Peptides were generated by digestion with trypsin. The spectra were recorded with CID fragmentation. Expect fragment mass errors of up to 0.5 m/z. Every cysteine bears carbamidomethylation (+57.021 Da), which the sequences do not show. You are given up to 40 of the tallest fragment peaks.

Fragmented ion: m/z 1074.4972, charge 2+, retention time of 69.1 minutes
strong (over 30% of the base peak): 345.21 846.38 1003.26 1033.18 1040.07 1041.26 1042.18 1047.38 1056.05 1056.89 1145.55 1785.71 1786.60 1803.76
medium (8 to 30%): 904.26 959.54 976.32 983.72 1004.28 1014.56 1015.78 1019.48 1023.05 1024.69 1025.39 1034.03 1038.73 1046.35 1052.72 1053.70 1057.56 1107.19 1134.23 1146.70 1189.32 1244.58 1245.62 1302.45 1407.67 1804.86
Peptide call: AMMDEYYVGEIDATTIPTK, very likely, 90%
Molecular formula: C94H146N20O33S2; Calculated monoisotopic mass: 2146.9803 Da; Error: -0.2 ppm; Intensity explained: 48%; Bond coverage: 6 of 18; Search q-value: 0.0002; Neutral mass: 2146.980 Da; Residues whose order the peaks leave open: A1-Y6, G9-E10, D12-I16, P17-K19
Annotation:
ion	m/z
y3	345.21
y8	846.38
y9	959.54
y11	1145.55
y12	1244.58
y13	1407.67
b7	904.26
b8	1003.26
b10	1189.32
b11	1302.45
b16	1803.76
b16-H2O	1785.71
b8 M+1	1004.28
y11 M+1	1146.70
y12 M+1	1245.62
b16-H2O M+1	1786.60
b16 M+1	1804.86